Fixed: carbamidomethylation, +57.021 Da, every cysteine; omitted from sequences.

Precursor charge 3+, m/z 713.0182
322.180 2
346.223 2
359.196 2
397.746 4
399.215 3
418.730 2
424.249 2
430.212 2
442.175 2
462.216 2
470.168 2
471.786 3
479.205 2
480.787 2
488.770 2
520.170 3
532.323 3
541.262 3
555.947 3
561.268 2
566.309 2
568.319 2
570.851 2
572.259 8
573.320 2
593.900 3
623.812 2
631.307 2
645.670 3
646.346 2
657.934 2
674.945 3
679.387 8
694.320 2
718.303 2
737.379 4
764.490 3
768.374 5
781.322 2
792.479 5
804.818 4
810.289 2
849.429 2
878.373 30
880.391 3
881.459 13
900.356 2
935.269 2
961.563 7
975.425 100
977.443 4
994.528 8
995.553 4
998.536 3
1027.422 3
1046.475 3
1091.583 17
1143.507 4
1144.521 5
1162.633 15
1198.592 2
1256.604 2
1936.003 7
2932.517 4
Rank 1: DSPFIAHILPAPPDCFPDK (99%)
Modified residues: only the fixed ones
Molecular formula: C99H145N23O28S
Monoisotopic mass: 2136.0350 Da
Error: -1.0 ppm
Explained intensity: 61%
Cleavages seen: 10 of 18
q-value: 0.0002
From protein: Filamin-C (FLNC, Q14315)
Protein positions: 651-669
Residues whose order the peaks leave open: D1-S2, P3-A6, D14-F16, P17-K19
Fragment ions:
322.180 2 n/a
346.223 2 n/a
359.196 2 y3
397.746 4 n/a
399.215 3 n/a
418.730 2 n/a
424.249 2 n/a
430.212 2 n/a
442.175 2 n/a
462.216 2 n/a
470.168 2 n/a
471.786 3 n/a
479.205 2 y8-H2O²⁺
480.787 2 n/a
488.770 2 b9-H2O²⁺
520.170 3 n/a
532.323 3 n/a
541.262 3 n/a
555.947 3 n/a
561.268 2 n/a
566.309 2 int(PFIAH)
568.319 2 n/a
570.851 2 n/a
572.259 8 y10²⁺
573.320 2 n/a
593.900 3 n/a
623.812 2 n/a
631.307 2 b6
645.670 3 y17³⁺
646.346 2 n/a
657.934 2 n/a
674.945 3 n/a
679.387 8 n/a
694.320 2 n/a
718.303 2 n/a
737.379 4 n/a
764.490 3 n/a
768.374 5 b7
781.322 2 y6
792.479 5 n/a
804.818 4 n/a
810.289 2 n/a
849.429 2 n/a
878.373 30 y7
880.391 3 n/a
881.459 13 b8
900.356 2 n/a
935.269 2 n/a
961.563 7 n/a
975.425 100 y8
977.443 4 n/a
994.528 8 b9
995.553 4 n/a
998.536 3 n/a
1027.422 3 n/a
1046.475 3 y9
1091.583 17 b10
1143.507 4 y10
1144.521 5 n/a
1162.633 15 b11
1198.592 2 n/a
1256.604 2 y11
1936.003 7 n/a
2932.517 4 n/a

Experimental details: The sample is from Homo sapiens. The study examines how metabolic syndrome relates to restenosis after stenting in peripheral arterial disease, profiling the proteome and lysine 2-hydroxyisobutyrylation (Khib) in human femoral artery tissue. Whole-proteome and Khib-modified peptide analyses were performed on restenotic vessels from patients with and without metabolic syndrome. The peptides come from proteins digested with trypsin. The data come from timsTOF Pro. Multiply charged fragments may be listed at their singly charged m/z, since the data were charge-deconvoluted.